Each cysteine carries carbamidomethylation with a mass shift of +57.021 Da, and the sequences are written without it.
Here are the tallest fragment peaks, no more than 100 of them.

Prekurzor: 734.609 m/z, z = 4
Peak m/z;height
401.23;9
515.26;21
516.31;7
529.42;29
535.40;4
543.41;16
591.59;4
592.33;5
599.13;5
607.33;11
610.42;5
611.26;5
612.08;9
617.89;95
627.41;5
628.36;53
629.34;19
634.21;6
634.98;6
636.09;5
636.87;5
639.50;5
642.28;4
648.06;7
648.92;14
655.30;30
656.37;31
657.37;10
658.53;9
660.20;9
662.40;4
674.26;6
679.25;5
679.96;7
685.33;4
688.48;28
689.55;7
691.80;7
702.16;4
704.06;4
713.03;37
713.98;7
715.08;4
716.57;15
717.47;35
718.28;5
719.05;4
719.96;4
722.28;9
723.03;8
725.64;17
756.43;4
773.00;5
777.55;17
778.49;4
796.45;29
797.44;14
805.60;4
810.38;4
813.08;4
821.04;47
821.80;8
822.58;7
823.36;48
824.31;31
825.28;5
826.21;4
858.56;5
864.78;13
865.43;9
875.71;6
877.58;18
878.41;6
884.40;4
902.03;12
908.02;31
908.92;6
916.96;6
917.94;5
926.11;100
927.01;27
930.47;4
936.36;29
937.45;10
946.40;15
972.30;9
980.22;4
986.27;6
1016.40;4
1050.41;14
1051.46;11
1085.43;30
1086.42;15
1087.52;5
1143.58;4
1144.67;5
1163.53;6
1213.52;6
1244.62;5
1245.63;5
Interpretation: VDEYITHNLPLSEINNAFDLMHHGR
P(correct): 99%
PTMs: none
Explained intensity: 35%
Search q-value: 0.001
Source protein: S-(hydroxymethyl)glutathione dehydrogenase (KP509_09G017100, A0A8T2U4W2)
Position in protein: 346-370
Observed mass: 2934.407 Da
Stretches of unproven order: E3-N8, N15-F18, D19-R25
Labelled peaks: 926.11 [y16^2+], 617.89 [y16^3+], 821.04 [y14^2+], 713.03 [y12^2+], 908.02 [y23^3+], 656.37 [y11^2+], 1085.43 [b9], 877.58 [y15^2+], 777.55 [y13^2+], 543.41 [b9^2+], 1086.42 [b9 isotope], 946.40 [y24^3+], 865.43 [y7], 972.30 [b8]

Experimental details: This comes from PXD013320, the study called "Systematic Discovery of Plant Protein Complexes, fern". organism=Ceratopteris richardii. Sample details: run type: fraction series; material: frond extract; extract: native extract, size exclusion chromatography. Digestion: trypsin. The data come from Orbitrap Fusion. MS2 resolution: low (0.5 m/z tolerance).